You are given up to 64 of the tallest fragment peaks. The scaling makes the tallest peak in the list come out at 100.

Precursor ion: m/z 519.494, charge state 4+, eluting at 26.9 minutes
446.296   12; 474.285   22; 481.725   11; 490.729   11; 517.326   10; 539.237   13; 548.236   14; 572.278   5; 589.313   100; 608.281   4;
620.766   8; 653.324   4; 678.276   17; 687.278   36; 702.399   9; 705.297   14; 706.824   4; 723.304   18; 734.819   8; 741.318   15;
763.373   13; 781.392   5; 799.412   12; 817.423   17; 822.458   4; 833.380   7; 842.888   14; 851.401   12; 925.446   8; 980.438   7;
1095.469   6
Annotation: 608.281 y5, 723.304 y6, 851.401 y7, 980.438 y8, 490.729 y8(2+), 1095.469 y9, 548.236 y9(2+), 687.278 y11(2+), 474.285 b4, 589.313 b5, 702.399 b6, 817.423 b7, 705.297 y6-H2O, 833.380 y7-H2O, 481.725 y8-H2O(2+), 539.237 y9-H2O(2+), 620.766 y10-H2O(2+), 678.276 y11-H2O(2+), 734.819 y12-H2O(2+), 572.278 b5-NH3, 799.412 b7-H2O
Ranking:
* RIGFDLDYDEKDS(-h2o)SYNR (doubtful, 30%)
* RIGFDLDYDEKDSS(-h2o)YNR (doubtful, 30%)
* RIGFDLDYDEKD(-h2o)SSYNR (doubtful, 25%)
Too few site-determining ions to place the modification firmly.

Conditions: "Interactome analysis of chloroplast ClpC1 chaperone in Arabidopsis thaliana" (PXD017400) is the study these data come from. This sample is of Arabidopsis thaliana origin. The sample: material: rosette leaf, StrepTactin affinity eluate. Enzymatic digestion was performed using trypsin. Note that the instrument was Q Exactive.